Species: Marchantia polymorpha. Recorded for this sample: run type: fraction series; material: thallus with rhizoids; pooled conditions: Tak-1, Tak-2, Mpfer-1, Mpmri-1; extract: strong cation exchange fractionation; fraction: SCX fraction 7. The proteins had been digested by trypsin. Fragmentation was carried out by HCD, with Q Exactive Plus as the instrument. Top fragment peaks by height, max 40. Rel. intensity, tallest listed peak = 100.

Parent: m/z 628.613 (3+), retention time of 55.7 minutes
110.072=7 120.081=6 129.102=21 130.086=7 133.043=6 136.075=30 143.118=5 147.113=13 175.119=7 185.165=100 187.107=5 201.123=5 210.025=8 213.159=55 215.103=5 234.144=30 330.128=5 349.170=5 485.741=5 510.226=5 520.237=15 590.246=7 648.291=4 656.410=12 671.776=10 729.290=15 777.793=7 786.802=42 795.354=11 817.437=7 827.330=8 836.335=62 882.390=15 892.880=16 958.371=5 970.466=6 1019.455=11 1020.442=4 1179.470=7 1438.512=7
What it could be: {"VLVDDYC[Carbamidomethyl]HSFQGNDSK": 0.99}
Mods: carbamidomethylation on C7 | Formula: C80H118N22O29S | Share of listed intensity explained: 88% | Species: Marchantia polymorpha | Measured neutral mass: 1882.817 Da | Residues the ladder does not order: G12-N13
Fragment annotation: 185.165 a2; 836.335 y14²⁺; 213.159 b2; 786.802 y13²⁺; 136.075 Imm-Y; 234.144 y2; 129.102 y1-H2O; 892.880 y15²⁺; 882.390 y8; 520.237 y5; 729.290 y12²⁺; 147.113 y1; 1019.455 y9; 795.354 y7; 671.776 y11²⁺; 827.330 y14-H2O²⁺; 110.072 Imm-H; 1179.470 y10; 590.246 y10²⁺; 130.086 y1-NH3; 777.793 y13-H2O²⁺; 120.081 Imm-F; 133.043 Imm-C(cam); 349.170 y3; 215.103 int VD; 510.226 y9²⁺; 330.128 int VDD; 187.107 int VD-CO; 648.291 y6